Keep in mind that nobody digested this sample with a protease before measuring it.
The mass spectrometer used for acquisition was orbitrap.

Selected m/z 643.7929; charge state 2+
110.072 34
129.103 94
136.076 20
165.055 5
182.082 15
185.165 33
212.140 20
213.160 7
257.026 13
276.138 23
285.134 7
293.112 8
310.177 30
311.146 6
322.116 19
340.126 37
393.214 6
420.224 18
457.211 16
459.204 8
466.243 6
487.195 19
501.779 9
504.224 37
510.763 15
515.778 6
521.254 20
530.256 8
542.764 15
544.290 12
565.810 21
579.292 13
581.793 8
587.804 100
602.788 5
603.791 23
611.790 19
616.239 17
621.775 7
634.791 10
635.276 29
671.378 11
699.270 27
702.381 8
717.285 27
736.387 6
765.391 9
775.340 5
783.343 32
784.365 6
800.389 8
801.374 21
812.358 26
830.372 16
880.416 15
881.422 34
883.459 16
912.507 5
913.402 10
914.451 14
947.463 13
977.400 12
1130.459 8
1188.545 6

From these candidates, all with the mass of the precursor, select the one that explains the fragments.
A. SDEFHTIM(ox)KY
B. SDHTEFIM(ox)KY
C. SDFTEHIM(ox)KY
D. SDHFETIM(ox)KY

Option D, SDHFETIM(ox)KY. The counts of b and y ions that match are 8 for A, 9 for B, 7 for C and 12 for D.

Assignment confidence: 99%
Annotated peaks: Imm-H 110.072; Imm-Y 136.076; y1 182.082; y2 310.177; b3-H2O 322.116; b3 340.126; y3-CH4SO 393.214; y3 457.211; b4 487.195; y8-CH4SO^2+ 510.763; y8^2+ 542.764; p-CH4SO^2+ 611.790; b5 616.239; p-H2O^2+ 634.791; p-NH3^2+ 635.276; b6-H2O 699.270; b6 717.285; y6-CH4SO 736.387; y6 800.389; b7-H2O 812.358; b7 830.372; y7-CH4SO 883.459; b8-CH4SO 913.402; y7 947.463; b8 977.400